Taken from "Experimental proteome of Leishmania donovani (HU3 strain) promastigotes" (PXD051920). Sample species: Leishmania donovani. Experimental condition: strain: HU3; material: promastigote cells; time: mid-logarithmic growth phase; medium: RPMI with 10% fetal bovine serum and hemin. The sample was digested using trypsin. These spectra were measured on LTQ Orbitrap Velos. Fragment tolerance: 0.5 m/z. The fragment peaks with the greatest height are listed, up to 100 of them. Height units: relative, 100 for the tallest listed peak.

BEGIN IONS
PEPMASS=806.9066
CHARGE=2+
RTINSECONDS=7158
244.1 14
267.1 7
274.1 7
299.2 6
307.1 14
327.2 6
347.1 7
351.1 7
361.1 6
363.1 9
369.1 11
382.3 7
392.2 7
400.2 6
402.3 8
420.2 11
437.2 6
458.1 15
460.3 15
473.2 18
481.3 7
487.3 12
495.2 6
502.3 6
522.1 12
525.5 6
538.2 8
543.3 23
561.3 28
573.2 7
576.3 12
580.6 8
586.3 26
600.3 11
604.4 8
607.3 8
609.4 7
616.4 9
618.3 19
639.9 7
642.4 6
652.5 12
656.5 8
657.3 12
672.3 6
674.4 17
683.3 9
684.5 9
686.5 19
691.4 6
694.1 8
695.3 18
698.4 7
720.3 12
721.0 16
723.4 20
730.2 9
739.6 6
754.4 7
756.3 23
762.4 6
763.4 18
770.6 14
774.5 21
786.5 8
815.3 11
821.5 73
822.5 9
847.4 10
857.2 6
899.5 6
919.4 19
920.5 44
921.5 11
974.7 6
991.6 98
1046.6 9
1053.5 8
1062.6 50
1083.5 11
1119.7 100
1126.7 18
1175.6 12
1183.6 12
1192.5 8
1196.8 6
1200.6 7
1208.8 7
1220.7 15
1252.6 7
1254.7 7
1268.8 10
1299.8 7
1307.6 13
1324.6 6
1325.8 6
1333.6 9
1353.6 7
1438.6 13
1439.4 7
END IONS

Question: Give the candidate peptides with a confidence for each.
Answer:
- MSSSTGAAVFLTDTPK (confidence 0.99)

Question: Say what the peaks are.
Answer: y11 (1119.7), y9 (991.6), y7 (821.5), y10 (1062.6), y8 (920.5), y5 (561.3), y5-H2O (543.3), b9-H2O (774.5), y6 (674.4), y12 (1220.7), y4 (460.3), y2 (244.1), y13 (1307.6), y8 13C (921.5), y7 13C (822.5), b7-H2O (604.4), y3-H2O (327.2), y9-NH3 (974.7)

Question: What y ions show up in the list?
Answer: y2, y4, y5, y6, y7, y8, y9, y10, y11, y12 and y13.

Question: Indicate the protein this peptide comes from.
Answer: Tryptophan--tRNA ligase, cytoplasmic (CGC20_26030, A0A504XQU6), residues 270 to 285; number of other genes with the same peptide: 4.

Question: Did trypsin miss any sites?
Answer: Missed sites: 0.